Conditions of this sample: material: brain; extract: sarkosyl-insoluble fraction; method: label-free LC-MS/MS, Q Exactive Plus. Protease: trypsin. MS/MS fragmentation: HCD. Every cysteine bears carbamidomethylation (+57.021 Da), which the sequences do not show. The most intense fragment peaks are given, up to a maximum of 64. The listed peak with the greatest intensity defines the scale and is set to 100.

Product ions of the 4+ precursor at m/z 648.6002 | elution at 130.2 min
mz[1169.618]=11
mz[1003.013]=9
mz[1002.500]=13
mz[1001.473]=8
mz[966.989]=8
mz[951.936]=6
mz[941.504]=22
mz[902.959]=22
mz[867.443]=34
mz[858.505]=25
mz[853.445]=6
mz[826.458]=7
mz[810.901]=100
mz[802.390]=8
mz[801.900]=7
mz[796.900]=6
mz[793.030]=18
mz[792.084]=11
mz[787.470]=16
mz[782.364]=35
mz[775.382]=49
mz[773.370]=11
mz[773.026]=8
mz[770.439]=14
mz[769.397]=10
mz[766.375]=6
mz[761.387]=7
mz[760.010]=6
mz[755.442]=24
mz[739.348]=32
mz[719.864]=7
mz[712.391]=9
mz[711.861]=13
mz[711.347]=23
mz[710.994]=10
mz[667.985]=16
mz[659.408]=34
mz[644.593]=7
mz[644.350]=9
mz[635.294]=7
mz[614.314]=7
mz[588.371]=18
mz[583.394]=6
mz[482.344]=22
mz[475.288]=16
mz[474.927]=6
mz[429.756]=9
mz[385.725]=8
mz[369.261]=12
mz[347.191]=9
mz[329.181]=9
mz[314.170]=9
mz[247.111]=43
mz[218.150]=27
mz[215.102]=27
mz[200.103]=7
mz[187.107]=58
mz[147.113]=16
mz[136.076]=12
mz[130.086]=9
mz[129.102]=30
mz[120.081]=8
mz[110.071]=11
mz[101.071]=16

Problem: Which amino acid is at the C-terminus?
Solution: K = lysine.

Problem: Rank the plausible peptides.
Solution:
1. RIVITGDADIDHDQALAQAIKEAK - very strong

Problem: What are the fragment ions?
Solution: 147.113 [y1], 218.150 [y2], 347.191 [y3], 475.288 [y4], 588.371 [y5], 659.408 [y6], 787.470 [y7], 858.505 [y8], 429.756 [y8 2+], 474.927 [y13 3+], 769.397 [y14 2+], 369.261 [b3], 482.344 [b4], 583.394 [b5], 755.442 [b7], 941.504 [b9], 1169.618 [b11], 711.347 [b13 2+], 775.382 [b14 2+], 810.901 [b15 2+], 867.443 [b16 2+], 902.959 [b17 2+], 966.989 [b18 2+], 1002.500 [b19 2+], 792.084 [b22 3+], 129.102 [y1-H2O], 130.086 [y1-NH3], 329.181 [y3-H2O], 770.439 [y7-NH3], 385.725 [y7-NH3 2+], 766.375 [b14-H2O 2+], 801.900 [b15-H2O 2+], 802.390 [b15-NH3 2+], 644.350 [precursor-NH3 4+], 200.103 [int(QA)], 101.071 [immonium Q], 110.071 [immonium H]

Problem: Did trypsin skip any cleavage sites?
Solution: Missed after R1 and K21; count 2.

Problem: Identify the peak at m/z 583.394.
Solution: Peak at m/z 583.394, assigned b5: the first 5 residues (RIVIT), charge 1+.

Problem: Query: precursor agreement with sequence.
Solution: Error +0.1 ppm vs. calculated m/z 648.6001.